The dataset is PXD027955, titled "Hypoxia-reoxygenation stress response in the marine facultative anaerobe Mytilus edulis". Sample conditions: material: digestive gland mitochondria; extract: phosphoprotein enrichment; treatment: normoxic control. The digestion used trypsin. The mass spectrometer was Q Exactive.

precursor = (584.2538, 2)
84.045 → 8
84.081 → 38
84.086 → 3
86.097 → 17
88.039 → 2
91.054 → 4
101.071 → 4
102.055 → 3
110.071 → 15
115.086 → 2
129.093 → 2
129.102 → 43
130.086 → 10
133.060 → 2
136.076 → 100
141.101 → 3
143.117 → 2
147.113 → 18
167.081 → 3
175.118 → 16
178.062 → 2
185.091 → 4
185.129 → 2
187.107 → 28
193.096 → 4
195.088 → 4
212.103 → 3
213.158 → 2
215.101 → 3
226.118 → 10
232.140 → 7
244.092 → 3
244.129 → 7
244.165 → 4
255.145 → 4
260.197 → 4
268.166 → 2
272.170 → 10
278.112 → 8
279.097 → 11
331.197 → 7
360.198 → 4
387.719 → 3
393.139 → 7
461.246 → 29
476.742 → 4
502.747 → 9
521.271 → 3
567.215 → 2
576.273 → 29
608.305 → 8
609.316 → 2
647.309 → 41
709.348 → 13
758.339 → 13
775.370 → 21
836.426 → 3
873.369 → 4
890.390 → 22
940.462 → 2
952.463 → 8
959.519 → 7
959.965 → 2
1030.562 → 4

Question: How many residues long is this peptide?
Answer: 11 residues in total.

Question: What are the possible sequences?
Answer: GGYDQADTQGR - 99%

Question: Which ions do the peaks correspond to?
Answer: immonium Q-NH3 = 84.045, immonium D = 88.039, immonium Q = 101.071, immonium Y = 136.076, y1 = 175.118, y2 = 232.140, internal DQ = 244.092, b3 = 278.112, internal YD = 279.097, y3 = 360.198, b4 = 393.139, y4 = 461.246, y5 = 576.273, y6 = 647.309, y7-NH3 = 758.339, y7 = 775.370, y8-NH3 = 873.369, y8 = 890.390

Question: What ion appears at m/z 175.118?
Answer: m/z 175.118 is assigned as y1, that is, the last residue (R), charge 1+.

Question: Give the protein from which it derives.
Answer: Caspase family p20 domain-containing protein (MEDL_11062, A0A8S3QIL3), residues 897 to 907.

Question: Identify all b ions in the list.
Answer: b3 and b4.